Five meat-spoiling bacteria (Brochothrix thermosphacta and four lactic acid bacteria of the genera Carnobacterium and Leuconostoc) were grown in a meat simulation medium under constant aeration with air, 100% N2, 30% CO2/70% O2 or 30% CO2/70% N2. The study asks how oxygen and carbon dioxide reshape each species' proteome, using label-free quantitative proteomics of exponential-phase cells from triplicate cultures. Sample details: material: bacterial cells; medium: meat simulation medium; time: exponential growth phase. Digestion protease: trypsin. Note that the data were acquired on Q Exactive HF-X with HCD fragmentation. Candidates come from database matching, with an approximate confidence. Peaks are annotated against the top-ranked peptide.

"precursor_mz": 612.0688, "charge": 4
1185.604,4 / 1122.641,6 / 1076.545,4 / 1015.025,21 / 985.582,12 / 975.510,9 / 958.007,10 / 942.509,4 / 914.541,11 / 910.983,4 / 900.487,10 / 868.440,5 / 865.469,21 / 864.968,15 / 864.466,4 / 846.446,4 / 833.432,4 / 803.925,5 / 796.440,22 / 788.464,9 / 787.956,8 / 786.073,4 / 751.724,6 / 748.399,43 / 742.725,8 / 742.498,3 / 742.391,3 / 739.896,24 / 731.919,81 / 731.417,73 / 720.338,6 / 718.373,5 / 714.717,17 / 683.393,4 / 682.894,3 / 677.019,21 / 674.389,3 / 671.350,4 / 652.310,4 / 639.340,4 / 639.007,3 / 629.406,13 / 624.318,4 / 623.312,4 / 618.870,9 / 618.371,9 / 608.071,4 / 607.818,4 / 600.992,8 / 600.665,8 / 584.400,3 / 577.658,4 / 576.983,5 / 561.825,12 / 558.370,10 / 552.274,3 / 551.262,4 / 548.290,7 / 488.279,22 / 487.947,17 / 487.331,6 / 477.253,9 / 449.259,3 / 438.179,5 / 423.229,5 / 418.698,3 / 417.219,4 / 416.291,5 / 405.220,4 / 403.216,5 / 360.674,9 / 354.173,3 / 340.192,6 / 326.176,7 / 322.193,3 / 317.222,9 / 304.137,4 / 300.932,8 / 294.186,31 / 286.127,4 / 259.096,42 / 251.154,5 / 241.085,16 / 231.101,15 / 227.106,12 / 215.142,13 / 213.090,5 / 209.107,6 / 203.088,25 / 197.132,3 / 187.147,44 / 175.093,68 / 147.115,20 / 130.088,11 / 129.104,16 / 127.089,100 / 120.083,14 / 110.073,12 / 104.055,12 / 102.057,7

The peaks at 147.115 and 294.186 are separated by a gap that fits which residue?
The observed gap, 147.071, agrees with the residue mass of phenylalanine (F), 147.068.

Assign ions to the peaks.
175.093 a2, 748.399 y19+++, 294.186 y2, 203.088 b2, 739.896 y12++, 796.440 y13++, 677.019 y17+++, 865.469 y14++ M+1, 1015.025 y17++, 147.115 y1, 714.717 y18+++, 129.104 y1-H2O, 864.968 y14++, 120.083 imm(F), 110.073 imm(H), 104.055 imm(M), 130.088 y1-NH3, 900.487 y15++, 958.007 y16++, 600.665 y15+++, 102.057 imm(E), 576.983 y14+++, 423.229 y3, 438.179 internal NDAH, 304.137 b3, 639.340 y16+++ M+1, 864.466 y7, 607.818 y10-H2O++, 846.446 y7-H2O, 286.127 b3-H2O, 405.220 y3-H2O, 623.312 y5, 417.219 b4, 1076.545 y9, 418.698 b8-H2O++, 552.274 y4, 639.007 y16+++, 322.193 internal AHI

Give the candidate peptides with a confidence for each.
  AMTLNDAHIFVRPDQIAEEFK 99%
Probably mixed in: EEIPEIHAGDIAAAVGLK (3+, m/z 611.67): 259.096 b2, 317.222 y3, 416.291 y4, 487.331 y5, 558.370 y6, 629.406 y7, 742.498 y8, 914.541 y10, 985.582 y11, 1122.641 y12